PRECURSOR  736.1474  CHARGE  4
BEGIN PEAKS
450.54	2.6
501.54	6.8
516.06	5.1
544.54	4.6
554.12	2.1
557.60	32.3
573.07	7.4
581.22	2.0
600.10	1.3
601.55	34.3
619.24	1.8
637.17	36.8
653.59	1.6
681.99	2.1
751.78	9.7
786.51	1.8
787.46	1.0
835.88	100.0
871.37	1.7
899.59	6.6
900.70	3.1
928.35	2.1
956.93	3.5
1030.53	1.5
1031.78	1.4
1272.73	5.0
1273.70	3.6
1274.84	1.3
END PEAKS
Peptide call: (tmt)-NVDDLLMGGGAPAPVAQPEAPAHAGK(tmt)
Confidence: 0.90
Modified residues: a TMT 6/10/11-plex tag on the N-terminus and a TMT 6/10/11-plex tag on K26
Formula: C123[13C]8H211N33[15N]2O39S
Monoisotopic mass: 2940.5533 Da
Explained intensity: 88%
Cleavages seen: 8 of 25
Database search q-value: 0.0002
From protein: 60S acidic ribosomal protein P1 (PAPYR_11748, A0ABQ8U5K9)
Neutral mass: 2940.560 Da
Fragment annotation: y13(3+) (501.54), b8(2+) (544.54), y9(2+) (554.12), y15(3+) (557.60), y16(3+) (581.22), b10(2+) (601.55), b11(2+) (637.17), y20(3+) (681.99), y13(2+) (751.78), b5 (786.51), b5 13C (787.46), y15(2+) (835.88), y18(2+) (928.35), y19(2+) (956.93), b11 (1272.73), b11 13C (1273.70)

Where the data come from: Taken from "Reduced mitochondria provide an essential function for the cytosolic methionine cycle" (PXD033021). Sample source (organism): Paratrimastix pyriformis. The sample: material: cells; tmt channels: differential centrifugation subcellular fractions (LOPIT). The enzyme used for digestion was trypsin. Measured on Orbitrap Fusion (CID). MS2 resolution: low (0.5 m/z tolerance).